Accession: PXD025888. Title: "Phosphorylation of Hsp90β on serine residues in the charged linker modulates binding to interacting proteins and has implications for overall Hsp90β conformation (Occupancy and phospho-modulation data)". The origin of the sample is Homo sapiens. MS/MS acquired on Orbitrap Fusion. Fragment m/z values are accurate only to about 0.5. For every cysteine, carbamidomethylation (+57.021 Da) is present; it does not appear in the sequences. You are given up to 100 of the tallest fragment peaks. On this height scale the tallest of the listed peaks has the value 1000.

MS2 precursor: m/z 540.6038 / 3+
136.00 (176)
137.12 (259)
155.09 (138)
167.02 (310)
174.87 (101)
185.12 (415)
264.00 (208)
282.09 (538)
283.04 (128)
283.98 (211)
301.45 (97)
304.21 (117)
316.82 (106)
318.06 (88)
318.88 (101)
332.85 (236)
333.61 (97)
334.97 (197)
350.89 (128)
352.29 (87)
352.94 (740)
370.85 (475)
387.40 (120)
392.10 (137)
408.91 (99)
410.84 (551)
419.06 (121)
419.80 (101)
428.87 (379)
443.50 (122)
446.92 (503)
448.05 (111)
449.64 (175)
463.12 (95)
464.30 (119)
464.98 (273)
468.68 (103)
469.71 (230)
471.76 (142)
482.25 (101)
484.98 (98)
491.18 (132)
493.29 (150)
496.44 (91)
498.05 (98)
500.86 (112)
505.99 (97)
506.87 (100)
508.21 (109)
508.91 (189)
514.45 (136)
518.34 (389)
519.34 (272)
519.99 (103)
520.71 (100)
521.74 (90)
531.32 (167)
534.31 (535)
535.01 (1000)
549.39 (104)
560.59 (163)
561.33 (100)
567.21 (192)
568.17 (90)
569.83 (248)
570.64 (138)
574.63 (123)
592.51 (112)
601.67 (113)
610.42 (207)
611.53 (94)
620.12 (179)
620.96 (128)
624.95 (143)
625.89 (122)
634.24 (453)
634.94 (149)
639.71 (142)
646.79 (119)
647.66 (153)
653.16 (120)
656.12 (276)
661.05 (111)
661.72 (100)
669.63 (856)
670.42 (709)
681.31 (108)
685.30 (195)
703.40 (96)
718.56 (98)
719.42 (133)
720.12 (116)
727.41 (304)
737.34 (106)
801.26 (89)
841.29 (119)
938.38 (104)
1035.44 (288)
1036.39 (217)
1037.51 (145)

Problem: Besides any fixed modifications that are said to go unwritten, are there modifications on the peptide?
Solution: Yes, namely a heavy SILAC label on R1, a heavy SILAC label on R4 and a heavy SILAC label on R13.

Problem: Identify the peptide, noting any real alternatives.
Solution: R[+10.0083]DHR[+10.0083]PPCAQEAPR[+10.0083] (99%)

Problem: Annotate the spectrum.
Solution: [(167.02, "y1-H2O"), (185.12, "y1"), (282.09, "y2 or b2"), (419.06, "b3"), (446.92, "y11 3+ or b11 3+"), (469.71, "y8 2+"), (482.25, "y4"), (505.99, "b8 2+"), (518.34, "y9 2+"), (567.21, "b4-H2O"), (568.17, "b4-H2O iso1"), (569.83, "b9 2+"), (634.24, "b10 2+"), (669.63, "b11 2+ or y11 2+"), (681.31, "y6"), (727.41, "y12 2+"), (841.29, "y7"), (938.38, "y8"), (1035.44, "y9"), (1036.39, "y9 iso1")]

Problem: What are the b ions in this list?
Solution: b3, b8, b9 and b10.